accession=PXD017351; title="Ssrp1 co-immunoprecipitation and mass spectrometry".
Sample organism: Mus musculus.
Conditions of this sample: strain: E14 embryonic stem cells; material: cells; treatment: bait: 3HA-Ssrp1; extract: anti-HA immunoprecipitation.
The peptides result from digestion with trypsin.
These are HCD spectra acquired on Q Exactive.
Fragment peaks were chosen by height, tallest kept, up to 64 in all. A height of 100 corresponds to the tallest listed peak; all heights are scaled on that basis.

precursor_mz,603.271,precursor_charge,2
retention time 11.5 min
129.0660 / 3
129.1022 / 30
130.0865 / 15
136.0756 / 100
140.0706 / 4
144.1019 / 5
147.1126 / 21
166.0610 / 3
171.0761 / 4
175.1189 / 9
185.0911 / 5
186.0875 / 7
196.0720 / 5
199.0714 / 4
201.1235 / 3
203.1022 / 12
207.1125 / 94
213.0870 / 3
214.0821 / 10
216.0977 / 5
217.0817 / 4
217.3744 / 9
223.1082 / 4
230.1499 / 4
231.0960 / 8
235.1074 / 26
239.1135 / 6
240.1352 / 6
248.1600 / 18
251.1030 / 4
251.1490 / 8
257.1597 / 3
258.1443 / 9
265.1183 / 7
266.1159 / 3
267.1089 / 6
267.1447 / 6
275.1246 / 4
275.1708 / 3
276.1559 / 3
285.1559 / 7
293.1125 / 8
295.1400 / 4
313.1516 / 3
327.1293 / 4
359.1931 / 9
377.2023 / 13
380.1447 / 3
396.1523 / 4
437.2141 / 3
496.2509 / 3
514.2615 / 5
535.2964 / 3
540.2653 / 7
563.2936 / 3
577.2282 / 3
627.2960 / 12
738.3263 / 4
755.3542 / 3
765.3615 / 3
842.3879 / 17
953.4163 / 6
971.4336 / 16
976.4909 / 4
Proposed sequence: AYESQSYETK
Reliability: 0.99
Chemical formula: C52H76N12O21; Theoretical neutral mass: 1204.5248 Da; Share of listed intensity explained: 73%; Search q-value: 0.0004; From protein: SUN domain-containing protein 1 (Sun1, Q9D666); Taxon: Mus musculus; Residues whose order the peaks leave open: A1-Y2
Identified fragments:
| m/z | ion |
|---|---|
| 136.0756 | Imm-Y |
| 207.1125 | a2 |
| 129.1022 | y1-H2O |
| 235.1074 | b2 |
| 147.1126 | y1 |
| 248.1600 | y2 |
| 842.3879 | y7 |
| 971.4336 | y8 |
| 130.0865 | y1-NH3 |
| 377.2023 | y3 |
| 203.1022 | internal ET-CO |
| 627.2960 | y5 |
| 359.1931 | y3-H2O |
| 293.1125 | internal YE |
| 231.0960 | internal ET |
| 265.1183 | internal YE-CO |
| 540.2653 | y4 |
| 953.4163 | y8-H2O |
| 216.0977 | internal SQ |
| 251.1030 | internal SY |
| 217.0817 | internal ES |
| 738.3263 | y6-NH3 |
| 230.1499 | y2-H2O |
| 199.0714 | internal ES-H2O |
| 223.1082 | internal SY-CO |
| 213.0870 | internal ET-H2O |
| 380.1447 | internal YES |
| 755.3542 | y6 |